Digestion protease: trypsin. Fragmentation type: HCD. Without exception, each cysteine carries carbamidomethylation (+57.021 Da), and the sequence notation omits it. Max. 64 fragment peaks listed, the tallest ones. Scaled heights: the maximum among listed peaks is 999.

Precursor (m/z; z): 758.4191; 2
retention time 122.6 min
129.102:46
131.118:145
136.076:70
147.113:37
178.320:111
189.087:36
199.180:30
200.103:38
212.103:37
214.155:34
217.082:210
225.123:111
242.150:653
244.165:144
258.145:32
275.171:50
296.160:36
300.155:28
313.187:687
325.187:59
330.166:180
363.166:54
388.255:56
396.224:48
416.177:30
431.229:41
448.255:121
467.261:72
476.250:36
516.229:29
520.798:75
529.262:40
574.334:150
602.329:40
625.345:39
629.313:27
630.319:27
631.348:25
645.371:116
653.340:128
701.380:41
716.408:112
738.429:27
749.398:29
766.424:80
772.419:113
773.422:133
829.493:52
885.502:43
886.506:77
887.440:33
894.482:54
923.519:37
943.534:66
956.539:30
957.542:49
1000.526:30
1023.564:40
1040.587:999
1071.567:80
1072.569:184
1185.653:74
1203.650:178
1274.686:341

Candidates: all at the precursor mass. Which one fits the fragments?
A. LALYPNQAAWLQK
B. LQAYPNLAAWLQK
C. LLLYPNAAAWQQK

Option B. Compare the matched b and y ions: 6 for A, 16 for B and 2 for C.

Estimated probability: 99%
Fragment ions: 147.11 [y1+], 275.17 [y2+], 388.26 [y3+], 574.33 [y4+], 645.37 [y5+], 716.41 [y6+], 829.49 [y7+], 943.53 [y8+], 1040.59 [y9+], 520.80 [y9++], 1203.65 [y10+], 602.33 [y10++], 1274.69 [y11+], 242.15 [b2+], 313.19 [b3+], 476.25 [b4+], 129.10 [y1-H2O+], 258.15 [y2-NH3+], 1023.56 [y9-NH3+], 225.12 [b2-NH3+], 296.16 [b3-NH3+], 214.16 [a2+], 448.26 [a4+], 200.10 [int QA], 212.10 [int PN], 325.19 [int PNL], 363.17 [int QAY], 396.22 [int PNLA], 467.26 [int PNLAA], 653.34 [int PNLAAW], 136.08 [Y immonium]